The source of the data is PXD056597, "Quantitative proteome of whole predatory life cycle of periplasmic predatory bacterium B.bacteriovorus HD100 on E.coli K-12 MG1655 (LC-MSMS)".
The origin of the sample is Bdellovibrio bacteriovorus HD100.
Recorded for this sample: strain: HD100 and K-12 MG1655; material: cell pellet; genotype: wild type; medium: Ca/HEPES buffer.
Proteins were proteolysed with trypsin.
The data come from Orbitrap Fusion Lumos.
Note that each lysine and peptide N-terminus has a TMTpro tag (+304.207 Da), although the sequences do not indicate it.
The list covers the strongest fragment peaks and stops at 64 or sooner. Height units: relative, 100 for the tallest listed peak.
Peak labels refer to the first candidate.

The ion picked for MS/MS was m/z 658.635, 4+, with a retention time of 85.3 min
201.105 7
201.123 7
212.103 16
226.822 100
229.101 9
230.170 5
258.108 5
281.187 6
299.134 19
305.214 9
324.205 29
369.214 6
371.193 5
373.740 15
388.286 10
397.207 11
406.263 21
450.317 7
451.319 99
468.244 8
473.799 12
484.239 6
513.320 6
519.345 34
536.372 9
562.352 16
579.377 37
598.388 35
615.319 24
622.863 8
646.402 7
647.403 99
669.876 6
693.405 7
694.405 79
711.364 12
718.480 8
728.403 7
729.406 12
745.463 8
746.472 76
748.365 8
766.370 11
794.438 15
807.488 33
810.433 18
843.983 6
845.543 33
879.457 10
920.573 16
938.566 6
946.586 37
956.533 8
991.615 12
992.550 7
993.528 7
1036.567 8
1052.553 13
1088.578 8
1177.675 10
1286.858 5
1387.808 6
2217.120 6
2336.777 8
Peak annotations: 451.319 is y1 +K | 579.377 is y2 +Q | 694.405 is y3 +D | 807.488 is y4 +L | 920.573 is y5 +L | 991.615 is y6 +A | 1177.675 is y8 +GE | 1387.808 is y10 +PL | 406.263 is b1 +T | 519.345 is b2 +I | 647.403 is b3 +Q | 746.472 is b4 +V | 845.543 is b5 +V | 946.586 is b6 +T | 562.352 is y2-NH3 | 729.406 is y11-NH3 2+ | 718.480 is a4 | 201.123 is internal VT | 212.103 is internal PN | 258.108 is internal GEA | 299.134 is internal PNS | 371.193 is internal LGEA | 397.207 is internal PLGE | 468.244 is internal PLGEA | 305.214 is intact tag
Likeliest peptide: TIQVVTPNSPLGEALLDQK 0.99
Intensity explained: 60%
Cleavages seen: 14 of 18
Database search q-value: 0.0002
Source protein: Transcription elongation factor GreA/GreB C-terminal domain-containing protein (Bd3631, Q6MHB9)
Protein positions: 119-137
Protein's organism: Bdellovibrio bacteriovorus
Measured neutral mass: 2630.511 Da
Stretches of unproven order: P7-S9, P10-L11, G12-E13